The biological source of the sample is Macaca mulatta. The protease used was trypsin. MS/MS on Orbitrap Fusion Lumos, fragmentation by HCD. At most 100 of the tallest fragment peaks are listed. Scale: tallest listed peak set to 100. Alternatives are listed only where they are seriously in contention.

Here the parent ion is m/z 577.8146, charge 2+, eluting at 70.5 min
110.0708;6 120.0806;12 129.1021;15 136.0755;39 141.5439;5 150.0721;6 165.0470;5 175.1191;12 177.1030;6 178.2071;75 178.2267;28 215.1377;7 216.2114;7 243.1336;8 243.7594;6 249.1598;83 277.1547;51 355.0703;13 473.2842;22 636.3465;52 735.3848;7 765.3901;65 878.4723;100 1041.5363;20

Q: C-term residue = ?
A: Arginine (R)

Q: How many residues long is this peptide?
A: Residues: 9.

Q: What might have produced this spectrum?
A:
- LYIEYGIQR	near certain, 99%

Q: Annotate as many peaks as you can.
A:
y7: 878.4723
a2: 249.1598
y6: 765.3901
y5: 636.3465
b2: 277.1547
imm(Y): 136.0755
y4: 473.2842
y8: 1041.5363
y1: 175.1191
int. IE: 243.1336
int. IE-CO: 215.1377